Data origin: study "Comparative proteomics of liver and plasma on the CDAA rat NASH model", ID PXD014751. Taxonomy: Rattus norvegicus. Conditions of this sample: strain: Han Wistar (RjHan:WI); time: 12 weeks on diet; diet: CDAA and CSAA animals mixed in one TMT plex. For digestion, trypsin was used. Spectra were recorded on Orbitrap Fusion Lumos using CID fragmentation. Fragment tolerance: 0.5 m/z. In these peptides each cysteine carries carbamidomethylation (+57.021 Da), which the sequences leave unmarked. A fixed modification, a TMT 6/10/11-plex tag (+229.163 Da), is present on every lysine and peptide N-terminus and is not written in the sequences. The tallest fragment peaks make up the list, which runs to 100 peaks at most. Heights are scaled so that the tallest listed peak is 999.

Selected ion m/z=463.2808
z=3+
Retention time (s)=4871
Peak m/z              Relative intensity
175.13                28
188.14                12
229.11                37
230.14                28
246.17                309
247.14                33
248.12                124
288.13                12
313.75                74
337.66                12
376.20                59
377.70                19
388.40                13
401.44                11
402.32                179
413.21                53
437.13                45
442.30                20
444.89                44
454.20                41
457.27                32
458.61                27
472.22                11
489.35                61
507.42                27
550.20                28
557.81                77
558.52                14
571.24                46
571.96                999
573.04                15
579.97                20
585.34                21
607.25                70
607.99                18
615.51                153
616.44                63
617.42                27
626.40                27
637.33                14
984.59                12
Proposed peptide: SKEIPEAR, very strong
Formula: C55[13C]8H108N14[15N]2O18; Explained intensity: 59%; Cleavages seen: 5 of 7; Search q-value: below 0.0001; From protein: Apolipoprotein B-100 (Apob, Q7TMA5); Protein positions: 755-762; Organism: Rattus norvegicus
Ion assignments:
- 175.13: y1+
- 246.17: y2+
- 472.22: y4+
- 585.34: y5+
- 402.32: b3++
- 507.42: b5++
- 571.96: b6++
- 607.25: b7++
- 229.11: y2-NH3+
- 454.20: y4-H2O+